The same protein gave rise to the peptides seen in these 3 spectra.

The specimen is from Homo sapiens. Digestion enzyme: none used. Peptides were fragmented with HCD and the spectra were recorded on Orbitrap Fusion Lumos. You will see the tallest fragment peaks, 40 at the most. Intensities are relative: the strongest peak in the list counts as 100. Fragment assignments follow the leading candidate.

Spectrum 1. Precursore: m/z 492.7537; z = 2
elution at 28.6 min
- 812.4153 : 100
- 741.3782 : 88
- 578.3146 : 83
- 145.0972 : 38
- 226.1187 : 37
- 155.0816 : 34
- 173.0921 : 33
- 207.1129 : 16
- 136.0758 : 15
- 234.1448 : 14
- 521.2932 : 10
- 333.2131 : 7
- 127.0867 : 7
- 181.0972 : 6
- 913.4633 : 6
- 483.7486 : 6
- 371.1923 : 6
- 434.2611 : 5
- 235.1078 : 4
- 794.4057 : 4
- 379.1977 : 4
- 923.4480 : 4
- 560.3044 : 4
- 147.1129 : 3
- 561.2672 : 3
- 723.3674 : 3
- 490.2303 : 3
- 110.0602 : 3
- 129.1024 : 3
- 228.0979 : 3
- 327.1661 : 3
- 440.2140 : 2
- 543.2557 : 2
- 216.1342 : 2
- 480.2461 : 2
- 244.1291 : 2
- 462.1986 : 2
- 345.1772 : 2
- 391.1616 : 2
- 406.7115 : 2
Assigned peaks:
147.1129: y1
234.1448: y2
333.2131: y3
434.2611: y4
521.2932: y5
578.3146: y6
741.3782: y7
371.1923: y7^2+
812.4153: y8
406.7115: y8^2+
913.4633: y9
173.0921: b2
244.1291: b3
129.1024: y1-H2O
560.3044: y6-H2O
723.3674: y7-H2O
794.4057: y8-H2O
155.0816: b2-H2O
226.1187: b3-H2O
145.0972: a2
216.1342: a3
483.7486: precursor-H2O^2+
207.1129: AY-CO internal
235.1078: AY internal
345.1772: GSTV internal
136.0758: Imm-Y
Peptide: ATAYGSTVSK
Certainty: near certain

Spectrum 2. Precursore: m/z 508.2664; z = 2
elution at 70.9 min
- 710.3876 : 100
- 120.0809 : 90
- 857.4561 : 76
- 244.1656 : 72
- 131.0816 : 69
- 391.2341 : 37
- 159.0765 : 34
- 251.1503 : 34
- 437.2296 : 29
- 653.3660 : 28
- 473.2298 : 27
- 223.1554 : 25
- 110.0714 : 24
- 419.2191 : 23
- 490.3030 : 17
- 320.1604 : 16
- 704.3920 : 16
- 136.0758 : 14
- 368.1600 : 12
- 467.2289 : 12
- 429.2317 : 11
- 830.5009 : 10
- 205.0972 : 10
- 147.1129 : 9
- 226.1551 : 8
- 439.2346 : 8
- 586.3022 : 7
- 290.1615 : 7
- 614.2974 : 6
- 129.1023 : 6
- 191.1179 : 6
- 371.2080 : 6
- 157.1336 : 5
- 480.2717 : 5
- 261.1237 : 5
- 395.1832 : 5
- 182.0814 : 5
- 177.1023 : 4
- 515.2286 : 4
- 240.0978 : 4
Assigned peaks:
147.1129: y1
244.1656: y2
391.2341: y3
490.3030: y4
653.3660: y5
710.3876: y6
857.4561: y7
429.2317: y7^2+
159.0765: b2
129.1023: y1-H2O
226.1551: y2-H2O
131.0816: a2
177.1023: FG-CO internal
205.0972: FG internal
320.1604: GYV internal
368.1600: FGY internal
467.2289: FGYV internal
120.0809: Imm-F
136.0758: Imm-Y
Peptide: SAFGYVFPK
Certainty: near certain

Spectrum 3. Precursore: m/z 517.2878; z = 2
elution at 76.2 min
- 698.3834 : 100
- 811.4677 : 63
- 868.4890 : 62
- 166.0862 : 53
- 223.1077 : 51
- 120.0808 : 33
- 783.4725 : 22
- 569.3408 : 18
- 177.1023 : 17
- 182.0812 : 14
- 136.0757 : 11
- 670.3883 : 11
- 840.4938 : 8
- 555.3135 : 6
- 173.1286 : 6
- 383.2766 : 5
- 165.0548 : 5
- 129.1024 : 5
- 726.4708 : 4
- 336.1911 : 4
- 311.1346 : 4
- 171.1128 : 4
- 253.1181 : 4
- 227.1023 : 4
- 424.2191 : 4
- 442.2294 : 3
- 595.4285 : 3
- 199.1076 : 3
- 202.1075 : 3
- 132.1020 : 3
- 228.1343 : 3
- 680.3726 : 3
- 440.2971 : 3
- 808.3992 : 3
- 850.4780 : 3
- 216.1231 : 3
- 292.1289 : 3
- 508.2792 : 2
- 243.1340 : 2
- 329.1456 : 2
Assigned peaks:
166.0862: y1
223.1077: y2
336.1911: y3
383.2766: b3
440.2971: b4
569.3408: b5
698.3834: b6
811.4677: b7
868.4890: b8
680.3726: b6-H2O
850.4780: b8-H2O
670.3883: a6
783.4725: a7
840.4938: a8
508.2792: precursor-H2O^2+
171.1128: LG internal
243.1340: EL internal
120.0808: Imm-F
Peptide: RILGEELGF
Certainty: near certain

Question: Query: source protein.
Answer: Apolipoprotein B-100 (APOB, P04114).